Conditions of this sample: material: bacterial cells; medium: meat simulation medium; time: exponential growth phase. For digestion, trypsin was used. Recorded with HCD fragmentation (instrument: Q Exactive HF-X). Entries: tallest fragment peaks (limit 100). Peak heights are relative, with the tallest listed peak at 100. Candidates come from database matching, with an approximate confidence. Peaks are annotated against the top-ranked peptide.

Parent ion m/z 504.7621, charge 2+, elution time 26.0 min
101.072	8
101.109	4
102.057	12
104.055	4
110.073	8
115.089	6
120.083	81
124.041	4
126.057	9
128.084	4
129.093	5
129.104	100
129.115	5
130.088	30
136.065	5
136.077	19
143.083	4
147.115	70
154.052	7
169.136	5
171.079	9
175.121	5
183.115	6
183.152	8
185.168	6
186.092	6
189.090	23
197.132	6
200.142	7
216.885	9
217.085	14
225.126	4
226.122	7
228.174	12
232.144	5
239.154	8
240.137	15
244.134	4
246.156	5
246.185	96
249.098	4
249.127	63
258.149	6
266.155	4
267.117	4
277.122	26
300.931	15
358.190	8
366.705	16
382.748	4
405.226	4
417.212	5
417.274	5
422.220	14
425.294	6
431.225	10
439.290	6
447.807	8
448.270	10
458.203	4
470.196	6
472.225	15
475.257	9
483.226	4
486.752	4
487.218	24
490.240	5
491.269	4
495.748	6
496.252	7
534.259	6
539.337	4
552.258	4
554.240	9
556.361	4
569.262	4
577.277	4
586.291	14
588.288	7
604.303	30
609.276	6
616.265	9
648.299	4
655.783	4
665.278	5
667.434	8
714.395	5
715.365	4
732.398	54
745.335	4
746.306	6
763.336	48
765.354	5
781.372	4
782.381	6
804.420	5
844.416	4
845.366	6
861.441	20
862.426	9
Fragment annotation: 147.115 (y1 +K), 246.185 (y2 +V), 475.257 (y4 +ND), 604.303 (y5 +E), 732.398 (y6 +K), 366.705 (y6^2+), 861.441 (y7 +E), 431.225 (y7^2+), 277.122 (b2 +FE), 534.259 (b4 +KE), 763.336 (b6 +ND), 129.104 (y1-H2O), 130.088 (y1-NH3), 228.174 (y2-H2O), 586.291 (y5-H2O), 715.365 (y6-NH3), 358.190 (y6-NH3^2+), 844.416 (y7-NH3), 422.220 (y7-H2O^2+), 746.306 (b6-NH3), 249.127 (a2), 496.252 (p-NH3^2+), 240.137 (internal EK-H2O), 258.149 (internal EK), 487.218 (internal KEND), 101.109 (immonium K), 102.057 (immonium E), 120.083 (immonium F)
Candidate peptides:
  FEKENDVK [99%]
Modifications: none; Chemical formula: C44H69N11O16; Calculated mass: 1007.4924 Da; Mass error: +17.1 ppm; Matched intensity: 63%; Protein: Maltodextrin-binding protein (RAK27_08035, A0AAW9JVF5); Protein positions: 62-69; Termini: one end was not made by the enzyme; Order not shown by the fragments: N5-D6